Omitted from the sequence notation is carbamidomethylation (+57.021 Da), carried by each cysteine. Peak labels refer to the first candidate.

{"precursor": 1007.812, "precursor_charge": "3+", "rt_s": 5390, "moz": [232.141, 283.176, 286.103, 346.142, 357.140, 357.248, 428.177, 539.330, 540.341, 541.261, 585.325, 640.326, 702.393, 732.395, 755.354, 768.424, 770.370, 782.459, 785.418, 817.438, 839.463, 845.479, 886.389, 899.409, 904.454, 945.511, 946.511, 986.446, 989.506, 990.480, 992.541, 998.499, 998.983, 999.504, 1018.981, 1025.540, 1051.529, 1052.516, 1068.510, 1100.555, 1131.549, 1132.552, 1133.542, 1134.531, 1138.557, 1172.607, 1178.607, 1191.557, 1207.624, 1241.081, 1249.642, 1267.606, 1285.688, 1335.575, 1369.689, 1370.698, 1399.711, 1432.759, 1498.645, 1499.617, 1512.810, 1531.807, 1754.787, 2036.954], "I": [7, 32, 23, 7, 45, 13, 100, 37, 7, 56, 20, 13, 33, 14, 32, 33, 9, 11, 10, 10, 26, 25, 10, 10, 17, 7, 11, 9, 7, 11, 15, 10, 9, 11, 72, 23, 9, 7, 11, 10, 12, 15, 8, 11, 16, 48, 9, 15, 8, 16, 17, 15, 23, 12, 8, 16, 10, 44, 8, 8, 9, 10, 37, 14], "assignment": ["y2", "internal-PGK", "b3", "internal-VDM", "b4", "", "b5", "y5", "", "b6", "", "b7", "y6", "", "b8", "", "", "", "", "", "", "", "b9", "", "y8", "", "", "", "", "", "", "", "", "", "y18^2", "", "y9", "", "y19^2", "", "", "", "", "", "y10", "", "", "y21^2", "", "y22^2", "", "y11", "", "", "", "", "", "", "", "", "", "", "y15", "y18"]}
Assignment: (+26)-SGDAAIVDMVPGKPMCVESFSDYPPLGR, 90%
Calculated mass: 3020.4082 Da; Intensity explained: 51%; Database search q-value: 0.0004; Species: Mus musculus; Order taken from the database: S1-D3, P11-K13, P14-V17, S21-D22, P24-L26, G27-R28

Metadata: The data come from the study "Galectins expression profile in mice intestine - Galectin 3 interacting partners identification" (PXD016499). Sample: Mus musculus. Recorded for this sample: strain: C57BL/6; material: jejunum enterocytes. The protease used was trypsin. The data were collected using HCD fragmentation.